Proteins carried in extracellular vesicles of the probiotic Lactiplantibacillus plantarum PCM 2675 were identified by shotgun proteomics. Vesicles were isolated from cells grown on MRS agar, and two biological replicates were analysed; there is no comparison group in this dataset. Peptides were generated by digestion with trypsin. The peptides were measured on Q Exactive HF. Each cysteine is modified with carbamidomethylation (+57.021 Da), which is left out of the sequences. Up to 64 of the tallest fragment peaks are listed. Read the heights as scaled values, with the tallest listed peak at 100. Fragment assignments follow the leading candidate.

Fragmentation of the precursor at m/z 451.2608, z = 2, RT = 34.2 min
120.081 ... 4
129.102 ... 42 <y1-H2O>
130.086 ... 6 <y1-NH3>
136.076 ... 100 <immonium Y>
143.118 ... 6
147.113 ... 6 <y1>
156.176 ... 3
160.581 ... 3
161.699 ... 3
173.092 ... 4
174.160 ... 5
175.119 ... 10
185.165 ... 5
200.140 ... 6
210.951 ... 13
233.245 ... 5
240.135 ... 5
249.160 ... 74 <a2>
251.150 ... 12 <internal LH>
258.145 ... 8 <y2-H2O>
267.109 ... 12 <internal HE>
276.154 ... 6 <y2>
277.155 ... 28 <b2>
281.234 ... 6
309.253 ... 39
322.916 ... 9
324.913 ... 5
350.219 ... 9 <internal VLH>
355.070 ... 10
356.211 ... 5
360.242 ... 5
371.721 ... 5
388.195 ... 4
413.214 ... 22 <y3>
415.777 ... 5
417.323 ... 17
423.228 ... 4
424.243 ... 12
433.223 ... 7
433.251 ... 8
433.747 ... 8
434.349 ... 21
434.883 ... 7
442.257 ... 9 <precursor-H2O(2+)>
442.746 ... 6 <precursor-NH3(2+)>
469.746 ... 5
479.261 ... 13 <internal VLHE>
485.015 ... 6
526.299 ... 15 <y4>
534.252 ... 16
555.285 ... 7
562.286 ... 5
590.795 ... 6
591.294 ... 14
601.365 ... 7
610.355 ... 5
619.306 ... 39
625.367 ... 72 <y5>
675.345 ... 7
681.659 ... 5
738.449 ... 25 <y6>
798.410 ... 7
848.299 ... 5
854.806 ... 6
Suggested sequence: YLVLHEK [99%]
Molecular formula: C43H68N10O11
Calculated mass: 900.5069 Da
Precursor mass error: +0.2 ppm
Matched intensity: 54%